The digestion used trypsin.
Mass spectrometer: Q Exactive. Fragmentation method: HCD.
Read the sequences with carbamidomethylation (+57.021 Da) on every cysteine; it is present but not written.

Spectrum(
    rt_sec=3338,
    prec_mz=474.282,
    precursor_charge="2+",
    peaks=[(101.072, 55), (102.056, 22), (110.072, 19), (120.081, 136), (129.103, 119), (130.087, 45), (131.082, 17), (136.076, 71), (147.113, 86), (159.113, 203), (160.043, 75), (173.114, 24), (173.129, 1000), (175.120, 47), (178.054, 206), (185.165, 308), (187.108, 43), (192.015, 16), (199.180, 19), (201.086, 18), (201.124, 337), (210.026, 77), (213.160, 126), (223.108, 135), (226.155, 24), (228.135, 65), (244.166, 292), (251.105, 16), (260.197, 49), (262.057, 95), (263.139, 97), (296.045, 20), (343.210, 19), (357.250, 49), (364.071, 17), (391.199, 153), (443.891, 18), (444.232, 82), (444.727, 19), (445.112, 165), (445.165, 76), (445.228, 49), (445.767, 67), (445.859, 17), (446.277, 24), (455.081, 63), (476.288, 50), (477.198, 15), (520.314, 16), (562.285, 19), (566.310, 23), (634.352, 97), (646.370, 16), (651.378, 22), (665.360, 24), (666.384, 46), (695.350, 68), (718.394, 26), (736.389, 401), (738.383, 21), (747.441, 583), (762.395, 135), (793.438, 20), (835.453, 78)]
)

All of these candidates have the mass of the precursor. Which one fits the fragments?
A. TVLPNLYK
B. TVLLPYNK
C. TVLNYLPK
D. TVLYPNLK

Option C: TVLNYLPK. Matched b and y ion counts: 4 for A, 4 for B, 7 for C and 5 for D.

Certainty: 99%
Peak assignments:
m/z 173.129: a2
m/z 747.441: y6
m/z 201.124: b2
m/z 185.165: int VL-CO
m/z 244.166: y2
m/z 391.199: int LNY
m/z 213.160: int VL
m/z 129.103: y1-H2O
m/z 634.352: y5
m/z 147.113: y1
m/z 136.076: imm. Y
m/z 228.135: int LN
m/z 357.250: y3
m/z 130.087: y1-NH3
m/z 226.155: y2-H2O
m/z 520.314: y4